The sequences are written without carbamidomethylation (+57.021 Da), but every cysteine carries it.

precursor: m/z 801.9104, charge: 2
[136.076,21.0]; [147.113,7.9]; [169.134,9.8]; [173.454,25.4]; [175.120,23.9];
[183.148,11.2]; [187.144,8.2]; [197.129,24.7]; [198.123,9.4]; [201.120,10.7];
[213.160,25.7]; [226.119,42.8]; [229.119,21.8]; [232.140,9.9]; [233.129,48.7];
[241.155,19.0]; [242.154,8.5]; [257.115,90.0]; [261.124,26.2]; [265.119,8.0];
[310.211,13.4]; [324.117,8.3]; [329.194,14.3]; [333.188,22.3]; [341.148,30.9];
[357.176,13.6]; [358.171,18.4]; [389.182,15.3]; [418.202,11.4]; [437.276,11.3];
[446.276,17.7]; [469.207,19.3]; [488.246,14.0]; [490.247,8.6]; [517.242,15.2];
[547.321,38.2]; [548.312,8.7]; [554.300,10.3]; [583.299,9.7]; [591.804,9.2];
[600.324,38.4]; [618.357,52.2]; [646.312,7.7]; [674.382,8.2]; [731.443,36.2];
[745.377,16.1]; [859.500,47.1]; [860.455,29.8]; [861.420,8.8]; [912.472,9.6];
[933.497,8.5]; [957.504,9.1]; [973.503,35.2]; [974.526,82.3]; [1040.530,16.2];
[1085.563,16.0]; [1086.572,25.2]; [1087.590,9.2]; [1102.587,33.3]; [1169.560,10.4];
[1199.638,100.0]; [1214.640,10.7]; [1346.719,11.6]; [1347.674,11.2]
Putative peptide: [+26.0157]-AYQQILDVLDENR
Match probability: 85%
Alternatives: n/a
Monoisotopic mass: 1601.8049 Da
Intensity explained: 19%
Bonds covered: 8 of 12
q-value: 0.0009
From protein: Mitochondrial fission factor (Mff, Q6PCP5)
Residues: 187-199
Species: Mus musculus
Interpreted peaks: y1 175.12; y3 418.20; y5 646.31; y6 745.38; y8 973.50; y9 1086.57; y10 1214.64; b2 261.12; b3 389.18; b4 517.24; b8 957.50; a2 233.13; imm Y 136.08

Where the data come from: The specimen is from Mus musculus. The sample: material: cerebral cortex; treatment: naive (no nerve injury); fraction: 5. Digestion: trypsin. Instrument: Orbitrap Fusion; fragmentation: HCD.